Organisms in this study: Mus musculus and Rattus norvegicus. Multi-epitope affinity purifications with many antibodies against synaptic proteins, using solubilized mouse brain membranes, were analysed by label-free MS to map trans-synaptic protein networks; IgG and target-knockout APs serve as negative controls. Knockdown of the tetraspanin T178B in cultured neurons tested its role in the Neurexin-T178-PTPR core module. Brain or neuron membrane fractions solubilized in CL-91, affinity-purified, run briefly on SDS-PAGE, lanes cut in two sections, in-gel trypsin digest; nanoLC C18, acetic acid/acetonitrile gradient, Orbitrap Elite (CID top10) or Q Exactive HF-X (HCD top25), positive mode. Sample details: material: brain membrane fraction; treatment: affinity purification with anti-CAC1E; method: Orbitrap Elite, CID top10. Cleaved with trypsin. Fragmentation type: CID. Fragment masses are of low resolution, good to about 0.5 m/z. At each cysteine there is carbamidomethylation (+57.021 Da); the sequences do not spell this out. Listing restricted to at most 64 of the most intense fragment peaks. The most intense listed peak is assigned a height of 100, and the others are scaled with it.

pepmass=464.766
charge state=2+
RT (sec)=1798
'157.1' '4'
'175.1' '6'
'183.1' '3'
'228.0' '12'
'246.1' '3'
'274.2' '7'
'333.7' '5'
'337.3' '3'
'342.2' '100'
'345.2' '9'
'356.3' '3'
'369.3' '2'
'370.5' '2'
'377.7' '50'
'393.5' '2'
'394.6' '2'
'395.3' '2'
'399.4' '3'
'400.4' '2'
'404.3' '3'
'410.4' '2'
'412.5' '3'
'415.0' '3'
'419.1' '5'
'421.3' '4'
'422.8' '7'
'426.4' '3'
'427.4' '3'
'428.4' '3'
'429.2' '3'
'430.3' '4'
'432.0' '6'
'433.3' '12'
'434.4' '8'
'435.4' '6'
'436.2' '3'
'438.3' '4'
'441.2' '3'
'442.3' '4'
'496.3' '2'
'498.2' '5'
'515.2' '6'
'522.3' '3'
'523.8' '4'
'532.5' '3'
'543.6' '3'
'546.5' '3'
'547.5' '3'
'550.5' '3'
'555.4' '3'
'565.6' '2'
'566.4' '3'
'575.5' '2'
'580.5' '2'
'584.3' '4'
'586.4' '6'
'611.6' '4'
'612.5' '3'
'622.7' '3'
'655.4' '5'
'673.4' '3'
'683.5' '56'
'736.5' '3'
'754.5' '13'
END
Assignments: 274.2: y2, 345.2: y3, 586.4: y5, 683.5: y6, 342.2: y6 2+, 377.7: y7 2+, 246.1: b3, 584.3: b6, 655.4: b7, 228.0: b3-H2O, 754.5: y7 or b8
Ranked matches:
* SSAPQLAVR	99%
Modified residues: none; Elemental formula: C39H69N13O13; Theoretical neutral mass: 927.5138 Da; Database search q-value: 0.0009; Protein match: Proline rich 36 (Prr36, E9PV26); Position in protein: 915-923; Observed mass: 927.517 Da